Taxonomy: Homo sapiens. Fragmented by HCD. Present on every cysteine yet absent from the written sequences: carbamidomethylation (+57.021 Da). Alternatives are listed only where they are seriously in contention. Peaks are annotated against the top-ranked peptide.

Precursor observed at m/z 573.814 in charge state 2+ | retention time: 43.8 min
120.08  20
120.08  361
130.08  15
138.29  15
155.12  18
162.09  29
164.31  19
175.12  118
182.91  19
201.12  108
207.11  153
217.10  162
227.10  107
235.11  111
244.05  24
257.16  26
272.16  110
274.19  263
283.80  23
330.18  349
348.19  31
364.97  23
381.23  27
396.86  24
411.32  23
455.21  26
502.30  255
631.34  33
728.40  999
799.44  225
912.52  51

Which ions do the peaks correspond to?
175.12: y1+ +R, 274.19: y2+ +V, 502.30: y4+ +VE, 631.34: y5+ +E, 728.40: y6+ +P, 799.44: y7+ +A, 912.52: y8+ +L, 235.11: b2+ +FS, 348.19: b3+ +L, 257.16: y2-NH3+, 217.10: b2-H2O+, 330.18: b3-H2O+, 207.11: a2+, 201.12: int(SL), 227.10: int(PE), 272.16: int(SLA), 455.21: int(PEVE), 120.08: imm F

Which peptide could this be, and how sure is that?
FSLAPEVEVR - firm

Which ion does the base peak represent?
The peak at m/z 728.40 is assigned to y6+, which represents the last 6 residues (PEVEVR), charge 1+.

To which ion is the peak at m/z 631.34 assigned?
m/z 631.34 is due to y5+, that is, the last 5 residues (EVEVR), charge 1+.

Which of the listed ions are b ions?
b2 and b3.

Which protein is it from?
GTP-binding protein 8 (GTPBP8, Q8N3Z3), residues 131 to 140.